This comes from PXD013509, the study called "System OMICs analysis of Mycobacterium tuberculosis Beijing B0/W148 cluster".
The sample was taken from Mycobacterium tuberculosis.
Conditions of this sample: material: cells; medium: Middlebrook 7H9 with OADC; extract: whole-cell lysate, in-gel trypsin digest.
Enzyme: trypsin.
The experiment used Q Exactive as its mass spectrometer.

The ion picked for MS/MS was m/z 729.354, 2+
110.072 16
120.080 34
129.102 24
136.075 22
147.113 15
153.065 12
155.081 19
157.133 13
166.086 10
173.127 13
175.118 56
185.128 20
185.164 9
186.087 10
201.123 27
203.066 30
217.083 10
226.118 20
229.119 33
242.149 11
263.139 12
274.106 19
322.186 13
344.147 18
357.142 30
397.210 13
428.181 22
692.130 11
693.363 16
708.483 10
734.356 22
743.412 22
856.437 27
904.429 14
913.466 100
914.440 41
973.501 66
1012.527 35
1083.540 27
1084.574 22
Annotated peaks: 120.080 (F immonium), 136.075 (Y immonium), 175.118 (y1), 203.066 (b2), 274.106 (b3), 322.186 (y2), 357.142 (b4-H2O), 428.181 (b5-H2O), 693.363 (y6), 856.437 (y7), 913.466 (y8), 1012.527 (y9), 1083.540 (y10)
Shortlist:
* SDATAVGYTAQAFR | 0.99
Modified residues: none
Formula: C63H96N18O22
Theoretical neutral mass: 1456.6947 Da
Explained intensity: 46%
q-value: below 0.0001
From protein: Uncharacterized ABC transporter ATP-binding protein Rv2564 (Rv2564, P9WQI5)
Residues whose order the peaks leave open: S1-D2, T9-A12